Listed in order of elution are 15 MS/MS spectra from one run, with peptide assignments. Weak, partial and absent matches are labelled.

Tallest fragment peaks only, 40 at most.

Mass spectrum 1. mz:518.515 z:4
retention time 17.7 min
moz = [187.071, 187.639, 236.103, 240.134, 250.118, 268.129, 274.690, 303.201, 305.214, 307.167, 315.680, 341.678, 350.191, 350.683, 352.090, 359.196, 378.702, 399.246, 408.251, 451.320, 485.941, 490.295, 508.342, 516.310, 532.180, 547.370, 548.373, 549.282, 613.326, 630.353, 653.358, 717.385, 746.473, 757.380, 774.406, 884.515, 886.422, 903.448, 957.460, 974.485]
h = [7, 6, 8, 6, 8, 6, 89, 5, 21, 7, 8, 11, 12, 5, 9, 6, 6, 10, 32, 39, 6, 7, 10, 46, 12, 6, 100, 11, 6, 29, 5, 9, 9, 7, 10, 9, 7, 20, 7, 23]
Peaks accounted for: 451.320 [y1], 548.373 [y2], 274.690 [y2++], 746.473 [y4], 549.282 [y7++], 516.310 [b2], 630.353 [b3], 717.385 [b4], 774.406 [b5], 903.448 [b6], 974.485 [b7], 408.251 [y5-H3PO4++], 613.326 [b3-NH3], 757.380 [b5-NH3], 886.422 [b6-NH3], 957.460 [b7-NH3], 187.071 [int(GE)], 352.090 [int(PSS(ph))], 305.214 [intact tag]
Proposed sequence: (tmtpro)-PNNSGEAPSS(ph)PTPK(tmtpro)
Estimated confidence: 85%
Alternatives: (tmtpro)-PNNSGEAPSSPT(ph)PK(tmtpro) (10%)
From protein: DNA ligase 3 (LIG3, P49916); Species: Homo sapiens

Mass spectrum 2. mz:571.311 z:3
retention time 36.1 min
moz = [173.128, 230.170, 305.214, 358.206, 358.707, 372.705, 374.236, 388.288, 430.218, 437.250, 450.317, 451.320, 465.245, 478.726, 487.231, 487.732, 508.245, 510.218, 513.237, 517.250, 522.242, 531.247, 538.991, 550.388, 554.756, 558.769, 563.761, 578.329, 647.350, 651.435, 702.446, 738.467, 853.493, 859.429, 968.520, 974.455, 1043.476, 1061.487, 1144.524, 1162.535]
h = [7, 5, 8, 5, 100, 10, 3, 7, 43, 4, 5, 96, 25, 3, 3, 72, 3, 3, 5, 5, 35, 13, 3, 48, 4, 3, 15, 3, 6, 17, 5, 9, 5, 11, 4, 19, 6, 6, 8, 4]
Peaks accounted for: 451.320 [y1], 550.388 [y2], 651.435 [y3], 738.467 [y4], 853.493 [y5], 968.520 [y6], 465.245 [b1], 578.329 [b2], 647.350 [b3], 859.429 [b5], 974.455 [b6], 1061.487 [b7], 1162.535 [b8], 1043.476 [b7-H2O], 1144.524 [b8-H2O], 437.250 [a1], 305.214 [intact tag]
Proposed sequence: (tmtpro)-C(cam)LS(-h2o)PDDSTVK(tmtpro)
Estimated confidence: 90%
Alternatives: none in contention
From protein: Microtubule-associated protein 1A (MAP1A, P78559); Species: Homo sapiens

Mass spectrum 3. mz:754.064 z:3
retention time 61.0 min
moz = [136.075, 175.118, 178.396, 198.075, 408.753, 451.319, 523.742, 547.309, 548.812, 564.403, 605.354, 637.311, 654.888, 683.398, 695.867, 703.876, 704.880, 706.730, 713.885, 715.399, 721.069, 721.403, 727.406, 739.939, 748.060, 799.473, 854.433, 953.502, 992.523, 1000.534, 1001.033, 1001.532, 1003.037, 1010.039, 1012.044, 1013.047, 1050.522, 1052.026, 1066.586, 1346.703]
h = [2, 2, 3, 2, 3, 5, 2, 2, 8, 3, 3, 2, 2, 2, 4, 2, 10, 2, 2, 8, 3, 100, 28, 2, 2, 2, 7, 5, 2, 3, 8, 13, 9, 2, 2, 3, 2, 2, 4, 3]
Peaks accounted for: -
Proposed sequence: unidentified

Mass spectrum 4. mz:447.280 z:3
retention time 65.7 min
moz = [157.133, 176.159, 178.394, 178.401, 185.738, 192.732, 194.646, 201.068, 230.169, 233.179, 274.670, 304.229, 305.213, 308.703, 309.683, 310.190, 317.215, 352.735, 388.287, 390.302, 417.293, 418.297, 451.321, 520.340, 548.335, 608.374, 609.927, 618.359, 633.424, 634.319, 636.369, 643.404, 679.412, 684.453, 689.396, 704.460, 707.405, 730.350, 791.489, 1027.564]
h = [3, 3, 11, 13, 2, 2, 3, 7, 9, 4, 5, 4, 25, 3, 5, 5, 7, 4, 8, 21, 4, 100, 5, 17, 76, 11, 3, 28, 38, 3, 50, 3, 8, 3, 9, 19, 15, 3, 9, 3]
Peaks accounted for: 451.321 [y1], 520.340 [y2], 633.424 [y3], 317.215 [y3++], 704.460 [y4], 352.735 [y4++], 791.489 [y5], 418.297 [b1], 636.369 [b3], 707.405 [b4], 308.703 [y3-NH3++], 618.359 [b3-H2O], 689.396 [b4-H2O], 390.302 [a1], 608.374 [a3], 679.412 [a4], 305.213 [intact tag]
Proposed sequence: (tmtpro)-LMSAIS(-h2o)K(tmtpro)
Estimated confidence: 90%
Alternatives: none in contention
From protein: Fatty acid synthase (FASN, P49327); Species: Homo sapiens

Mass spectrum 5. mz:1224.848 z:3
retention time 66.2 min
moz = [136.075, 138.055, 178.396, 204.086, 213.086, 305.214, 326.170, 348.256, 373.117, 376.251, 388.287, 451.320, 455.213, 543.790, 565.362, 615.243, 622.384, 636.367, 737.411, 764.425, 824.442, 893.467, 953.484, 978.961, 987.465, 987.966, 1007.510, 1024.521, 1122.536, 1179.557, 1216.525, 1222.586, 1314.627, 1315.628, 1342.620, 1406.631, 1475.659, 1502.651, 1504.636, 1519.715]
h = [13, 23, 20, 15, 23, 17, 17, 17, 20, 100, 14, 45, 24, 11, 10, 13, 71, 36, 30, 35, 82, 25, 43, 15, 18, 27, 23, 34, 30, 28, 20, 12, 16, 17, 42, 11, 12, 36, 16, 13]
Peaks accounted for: 451.320 [y1], 565.362 [y2], 622.384 [y3], 737.411 [y4], 824.442 [y5], 953.484 [y6], 1024.521 [y7], 376.251 [b1], 636.367 [b3], 764.425 [b4], 893.467 [b5], 1007.510 [b6], 1122.536 [b7], 1179.557 [b8], 1342.620 [b9], 1502.651 [b10], 1222.586 [y9-H3PO4], 348.256 [a1], 1314.627 [a9], 213.086 [int(PD)], 326.170 [int(PDL)], 373.117 [int(C(cam)PD)], 455.213 [int(PDLE)], 136.075 [immonium Y], 305.214 [intact tag], 1315.628 [a9 iso1]
Proposed sequence: (tmtpro)-APYQENDGYC(cam)PDLELS(ph)DS(ph)EAESDGNK(tmtpro) picked at isotope +1
Estimated confidence: 99%
Alternatives: none in contention
From protein: Protein Jade-3 (JADE3, Q92613); Species: Homo sapiens

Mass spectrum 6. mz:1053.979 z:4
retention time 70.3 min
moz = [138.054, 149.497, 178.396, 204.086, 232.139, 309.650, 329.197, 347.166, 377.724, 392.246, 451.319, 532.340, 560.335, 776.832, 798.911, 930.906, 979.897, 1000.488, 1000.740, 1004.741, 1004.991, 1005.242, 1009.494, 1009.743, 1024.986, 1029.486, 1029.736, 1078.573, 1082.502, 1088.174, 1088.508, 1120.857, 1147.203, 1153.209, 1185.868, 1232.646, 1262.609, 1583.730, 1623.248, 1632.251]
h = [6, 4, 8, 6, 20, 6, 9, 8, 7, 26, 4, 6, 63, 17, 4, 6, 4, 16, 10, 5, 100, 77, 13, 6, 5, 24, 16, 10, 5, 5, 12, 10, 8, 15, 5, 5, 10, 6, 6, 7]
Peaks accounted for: 232.139 [y2], 347.166 [y3], 309.650 [y5++], 776.832 [y15++], 392.246 [b1], 560.335 [b3], 1078.573 [b19++], 979.897 [y19-H3PO4++], 532.340 [a3]
Proposed sequence: (tmtpro)-SPAPPPPAVFPAARPEPGDGLS(ph)S(ph)PAGGSYETGDRDDGR picked at isotope +1
Estimated confidence: 55%
Alternatives: none in contention

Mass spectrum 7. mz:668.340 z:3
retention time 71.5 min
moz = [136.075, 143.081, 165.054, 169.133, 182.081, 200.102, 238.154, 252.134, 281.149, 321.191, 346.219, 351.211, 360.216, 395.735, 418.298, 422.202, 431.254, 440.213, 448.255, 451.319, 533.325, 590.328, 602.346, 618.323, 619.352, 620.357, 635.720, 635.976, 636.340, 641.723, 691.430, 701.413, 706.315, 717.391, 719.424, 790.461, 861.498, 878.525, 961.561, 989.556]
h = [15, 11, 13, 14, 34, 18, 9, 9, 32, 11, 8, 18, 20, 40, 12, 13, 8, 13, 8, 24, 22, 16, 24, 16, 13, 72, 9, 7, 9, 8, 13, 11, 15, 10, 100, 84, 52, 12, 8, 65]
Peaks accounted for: 182.081 [y1], 281.149 [y2], 418.298 [b1], 533.325 [b2], 620.357 [b3], 719.424 [b4], 790.461 [b5], 861.498 [b6], 989.556 [b7], 602.346 [b3-H2O], 701.413 [b4-H2O], 691.430 [a4], 961.561 [a7], 143.081 [int(AA)], 200.102 [int(AQ)], 136.075 [immonium Y]
Proposed sequence: (tmtpro)-IDSVAAQPTATS(ph)PVVY
Estimated confidence: 85%
Alternatives: (tmtpro)-IDSVAAQPTAT(ph)SPVVY (5%); (tmtpro)-IDSVAAQPT(ph)ATSPVVY (5%)
From protein: Nuclear pore complex protein Nup153 (NUP153, P49790); Species: Homo sapiens

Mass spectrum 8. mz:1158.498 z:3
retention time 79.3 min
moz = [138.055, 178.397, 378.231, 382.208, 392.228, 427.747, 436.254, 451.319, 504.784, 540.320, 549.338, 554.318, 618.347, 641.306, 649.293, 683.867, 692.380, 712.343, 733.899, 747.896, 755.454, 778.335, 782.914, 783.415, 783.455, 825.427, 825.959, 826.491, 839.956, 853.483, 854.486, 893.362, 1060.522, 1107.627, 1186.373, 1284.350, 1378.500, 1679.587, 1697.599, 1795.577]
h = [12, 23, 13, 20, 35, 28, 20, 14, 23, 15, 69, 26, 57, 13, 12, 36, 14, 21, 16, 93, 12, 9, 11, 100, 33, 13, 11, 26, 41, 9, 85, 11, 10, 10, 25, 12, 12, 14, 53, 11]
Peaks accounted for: 1284.350 [y11], 1795.577 [y16], 436.254 [b1], 549.338 [b2], 783.455 [b4], 392.228 [b4++], 854.486 [b5], 427.747 [b5++], 504.784 [b7++], 1107.627 [b8], 554.318 [b8++], 618.347 [b9++], 683.867 [b10++], 747.896 [b11++], 783.415 [b12++], 839.956 [b13++], 1186.373 [y11-H3PO4], 1697.599 [y16-H3PO4], 755.454 [a4], 826.491 [a5], 382.208 [int(PGVQ)], 641.306 [int(PGVQMQ)], 649.293 [int(PEDAVH)]
Proposed sequence: (tmtpro)-MLPHAPGVQMQAIPEDAVHEDS(ph)GDEDGED
Estimated confidence: 90%
Alternatives: none in contention
From protein: Histone deacetylase 2 (HDAC2, Q92769); Species: Homo sapiens

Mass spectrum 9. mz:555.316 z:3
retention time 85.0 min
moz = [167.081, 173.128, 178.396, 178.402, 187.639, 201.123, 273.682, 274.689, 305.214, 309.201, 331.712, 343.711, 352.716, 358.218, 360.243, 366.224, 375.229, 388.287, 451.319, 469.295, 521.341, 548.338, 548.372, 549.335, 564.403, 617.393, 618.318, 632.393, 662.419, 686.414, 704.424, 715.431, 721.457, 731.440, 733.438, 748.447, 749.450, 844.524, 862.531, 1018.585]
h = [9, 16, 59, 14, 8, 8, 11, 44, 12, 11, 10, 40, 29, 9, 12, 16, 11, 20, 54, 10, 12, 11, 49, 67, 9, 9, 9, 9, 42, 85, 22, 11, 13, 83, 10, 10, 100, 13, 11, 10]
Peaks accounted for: 451.319 [y1], 548.372 [y2], 274.689 [y2++], 549.335 [b2], 662.419 [b3], 749.450 [b4], 862.531 [b5], 617.393 [y3-H3PO4], 309.201 [y3-H3PO4++], 704.424 [y4-H3PO4], 352.716 [y4-H3PO4++], 731.440 [b4-H2O], 844.524 [b5-H2O], 1018.585 [b7-H3PO4], 521.341 [a2], 721.457 [a4], 173.128 [int(LS-CO)], 201.123 [int(LS)], 305.214 [intact tag]
Proposed sequence: (tmtpro)-PFLSISS(ph)PK(tmtpro)
Estimated confidence: 95%
Alternatives: (tmtpro)-PFLSIS(ph)SPK(tmtpro) (5%)
From protein: Neuroblast differentiation-associated protein AHNAK (AHNAK, Q09666); Species: Homo sapiens

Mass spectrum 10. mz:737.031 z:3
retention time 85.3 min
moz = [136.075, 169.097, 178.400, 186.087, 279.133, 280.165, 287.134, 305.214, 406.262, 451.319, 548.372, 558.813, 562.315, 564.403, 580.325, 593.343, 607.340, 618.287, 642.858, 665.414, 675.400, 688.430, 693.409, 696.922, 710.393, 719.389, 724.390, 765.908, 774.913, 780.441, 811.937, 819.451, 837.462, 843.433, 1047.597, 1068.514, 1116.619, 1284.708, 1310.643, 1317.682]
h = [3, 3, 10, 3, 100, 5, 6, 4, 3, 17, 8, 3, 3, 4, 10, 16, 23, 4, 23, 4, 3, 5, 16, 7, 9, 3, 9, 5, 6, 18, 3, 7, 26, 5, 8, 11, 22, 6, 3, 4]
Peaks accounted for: 279.133 [y2], 406.262 [b1], 580.325 [b3], 693.409 [b4], 780.441 [b5], 837.462 [b6], 1047.597 [b8], 562.315 [b3-H2O], 675.400 [b4-H2O], 819.451 [b6-H2O], 1116.619 [b9-H3PO4], 1284.708 [b11-H3PO4], 665.414 [a4], 169.097 [int(PA)], 186.087 [int(GQ)], 287.134 [int(TGQ)], 618.287 [int(PAYTGQ)], 136.075 [immonium Y], 305.214 [intact tag]
Proposed sequence: (tmtpro)-TSSISGPLS(ph)PAYTGQVPY
Estimated confidence: 99%
Alternatives: none in contention
From protein: Isoform 2 of Spectrin beta chain, non-erythrocytic 1 (SPTBN1, Q01082-3); Species: Homo sapiens

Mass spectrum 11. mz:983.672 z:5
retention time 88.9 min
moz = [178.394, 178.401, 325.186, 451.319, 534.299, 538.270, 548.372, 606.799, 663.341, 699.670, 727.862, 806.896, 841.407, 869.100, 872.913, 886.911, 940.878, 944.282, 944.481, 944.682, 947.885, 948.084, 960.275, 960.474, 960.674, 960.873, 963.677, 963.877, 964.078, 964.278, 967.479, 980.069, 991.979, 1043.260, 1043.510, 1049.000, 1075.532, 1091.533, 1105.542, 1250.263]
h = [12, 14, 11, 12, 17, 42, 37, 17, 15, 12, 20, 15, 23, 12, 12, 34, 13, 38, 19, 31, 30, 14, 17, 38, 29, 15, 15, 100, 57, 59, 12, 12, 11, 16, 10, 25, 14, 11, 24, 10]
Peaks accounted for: 451.319 [y1], 548.372 [y2], 534.299 [y6++], 1075.532 [b7], 538.270 [b7++], 606.799 [b8++], 663.341 [b9++], 727.862 [b10++], 806.896 [b12++], 886.911 [b13++], 991.979 [b15++], 1049.000 [b16++], 699.670 [b16+++], 1105.542 [b17++], 963.677 [parent-H3PO4^5], 325.186 [int(PLN)], 963.877 [parent-H3PO4^5 iso1], 964.078 [parent-H3PO4^5 iso2], 964.278 [parent-H3PO4^5 iso3]
Proposed sequence: (tmtpro)-DREGPTDHLESAC(cam)PLNLPLQNNHTAADMYLS(ph)PVRS(ph)PK(tmtpro) picked at isotope +2
Estimated confidence: 75%
Alternatives: (tmtpro)-DREGPTDHLESAC(cam)PLNLPLQNNHT(ph)AADMYLSPVRS(ph)PK(tmtpro) picked at isotope +2 (10%)
From protein: Retinoblastoma-associated protein (RB1, P06400); Species: Homo sapiens

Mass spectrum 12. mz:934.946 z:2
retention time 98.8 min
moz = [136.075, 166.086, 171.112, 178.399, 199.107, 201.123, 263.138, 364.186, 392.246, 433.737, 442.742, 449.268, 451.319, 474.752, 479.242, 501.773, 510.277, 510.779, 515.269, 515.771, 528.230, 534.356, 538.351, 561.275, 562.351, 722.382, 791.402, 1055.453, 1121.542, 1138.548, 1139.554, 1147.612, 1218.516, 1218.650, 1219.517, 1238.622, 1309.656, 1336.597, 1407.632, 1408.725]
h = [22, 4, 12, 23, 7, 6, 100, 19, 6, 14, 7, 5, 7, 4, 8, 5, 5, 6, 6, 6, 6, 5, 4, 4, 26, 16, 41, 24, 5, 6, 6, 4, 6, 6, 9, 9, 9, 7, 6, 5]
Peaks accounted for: 166.086 [y1], 263.138 [y2], 364.186 [y3], 392.246 [b1], 449.268 [b2], 562.351 [b3], 722.382 [b4], 791.402 [b5-H3PO4], 1055.453 [b7-H2O], 1138.548 [b8-H3PO4], 1218.516 [b8-H2O], 534.356 [a3], 171.112 [int(GL)], 199.107 [int(TP)], 201.123 [int(VT)], 136.075 [immonium Y], 1139.554 [b8-H3PO4 iso1]
Proposed sequence: (tmtpro)-SGLC(cam)S(ph)PSYVAVTPF
Estimated confidence: 99%
Alternatives: none in contention
From protein: Myc proto-oncogene protein (MYC, P01106); Species: Homo sapiens

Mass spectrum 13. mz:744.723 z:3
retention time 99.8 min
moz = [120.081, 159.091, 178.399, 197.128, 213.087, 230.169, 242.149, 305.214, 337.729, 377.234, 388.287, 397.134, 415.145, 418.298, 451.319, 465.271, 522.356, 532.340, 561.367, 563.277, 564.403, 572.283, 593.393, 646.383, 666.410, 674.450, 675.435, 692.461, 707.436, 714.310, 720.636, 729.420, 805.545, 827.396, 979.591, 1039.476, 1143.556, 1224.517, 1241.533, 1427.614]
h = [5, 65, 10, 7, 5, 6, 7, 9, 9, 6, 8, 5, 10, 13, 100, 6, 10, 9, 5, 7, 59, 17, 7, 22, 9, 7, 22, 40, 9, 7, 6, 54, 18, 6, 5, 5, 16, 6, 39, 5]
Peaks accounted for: 451.319 [y1], 564.403 [y2], 692.461 [y3], 805.545 [y4], 418.298 [b1], 532.340 [b2], 646.383 [b3], 827.396 [b4], 1039.476 [b6], 1241.533 [b8], 1427.614 [b9], 674.450 [y3-H2O], 675.435 [y3-NH3], 729.420 [b4-H3PO4], 1143.556 [b8-H3PO4], 1224.517 [b8-NH3], 213.087 [int(PD)], 242.149 [int(LQ)], 415.145 [int(PDSD)], 714.310 [int(PDSDWL)], 159.091 [immonium W], 305.214 [intact tag]
Proposed sequence: (tmtpro)-LNNT(ph)PDSDWLQLK(tmtpro)
Estimated confidence: 99%
Alternatives: none in contention
From protein: Zinc transporter ZIP10 (SLC39A10, Q9ULF5); Species: Homo sapiens

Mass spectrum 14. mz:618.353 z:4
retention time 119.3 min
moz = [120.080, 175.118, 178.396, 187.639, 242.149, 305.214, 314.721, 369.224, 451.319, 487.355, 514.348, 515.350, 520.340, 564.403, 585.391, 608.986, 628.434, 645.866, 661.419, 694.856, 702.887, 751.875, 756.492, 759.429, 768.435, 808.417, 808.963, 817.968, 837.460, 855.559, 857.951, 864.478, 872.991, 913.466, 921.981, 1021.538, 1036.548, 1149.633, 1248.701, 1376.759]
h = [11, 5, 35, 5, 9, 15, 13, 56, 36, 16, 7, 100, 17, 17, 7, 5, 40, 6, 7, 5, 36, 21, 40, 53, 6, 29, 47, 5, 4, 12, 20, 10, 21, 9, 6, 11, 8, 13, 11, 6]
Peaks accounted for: 175.118 [y1], 369.224 [y3], 694.856 [y12++], 751.875 [y13++], 808.417 [y14++], 857.951 [y15++], 921.981 [y16++], 515.350 [b2], 628.434 [b3], 756.492 [b4], 855.559 [b5], 1021.538 [y10-H3PO4], 645.866 [y12-H3PO4++], 702.887 [y13-H3PO4++], 759.429 [y14-H3PO4++], 808.963 [y15-H3PO4++], 872.991 [y16-H3PO4++], 913.466 [y16-NH3++], 487.355 [a2], 242.149 [int(LQ)], 305.214 [intact tag]
Proposed sequence: (tmtpro)-PILQVINIRPITTGNS(ph)PPR
Estimated confidence: 80%
Alternatives: (tmtpro)-PILQVINIRPITT(ph)GNSPPR (15%); (tmtpro)-PILQVINIRPIT(ph)TGNSPPR (5%)
From protein: Replication protein A 70 kDa DNA-binding subunit (RPA1, P27694); Species: Homo sapiens

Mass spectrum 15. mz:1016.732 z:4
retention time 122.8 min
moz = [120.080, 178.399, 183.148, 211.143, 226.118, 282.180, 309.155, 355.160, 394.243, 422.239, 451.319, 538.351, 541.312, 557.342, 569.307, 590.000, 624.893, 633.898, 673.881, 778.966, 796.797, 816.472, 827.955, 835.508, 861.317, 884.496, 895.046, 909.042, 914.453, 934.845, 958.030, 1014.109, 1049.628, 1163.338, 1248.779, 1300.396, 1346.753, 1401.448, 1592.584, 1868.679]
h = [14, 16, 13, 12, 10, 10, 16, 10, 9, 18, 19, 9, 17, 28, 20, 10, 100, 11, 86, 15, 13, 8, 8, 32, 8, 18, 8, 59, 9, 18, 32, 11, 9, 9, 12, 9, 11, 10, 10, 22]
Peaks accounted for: 1163.338 [y9], 1300.396 [y10], 1401.448 [y11], 1868.679 [y15], 934.845 [y15++], 914.453 [b5], 1346.753 [b6], 673.881 [b6++], 827.955 [b9++], 884.496 [b10++], 958.030 [b11++], 816.472 [b5-H3PO4], 1248.779 [b6-H3PO4], 624.893 [b6-H3PO4++], 778.966 [b9-H3PO4++], 835.508 [b10-H3PO4++], 909.042 [b11-H3PO4++], 1014.109 [b13-H3PO4++], 1049.628 [b14-H3PO4++], 183.148 [int(PL-CO)], 211.143 [int(PL)], 226.118 [int(PQ)], 282.180 [int(PLA)], 309.155 [int(PPN)], 355.160 [int(PQE)], 422.239 [int(PPNL)], 569.307 [int(PPNLF)], 120.080 [immonium F]
Proposed sequence: (tmtpro)-S(ph)ISEIK(tmtpro)PPNLFPLAPQEITHC(cam)HDEDDDEE
Estimated confidence: 45%
Alternatives: (tmtpro)-SIS(ph)EIK(tmtpro)PPNLFPLAPQEITHC(cam)HDEDDDEE (45%)
From protein: Cytosolic purine 5'-nucleotidase (NT5C2, P49902); Species: Homo sapiens

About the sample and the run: Origin (species): Homo sapiens. Sample details: extract: phosphopeptide enrichment (Fe-NTA). Proteins were subjected to digestion with trypsin. Fragment spectra were generated by HCD and measured on Orbitrap Fusion Lumos.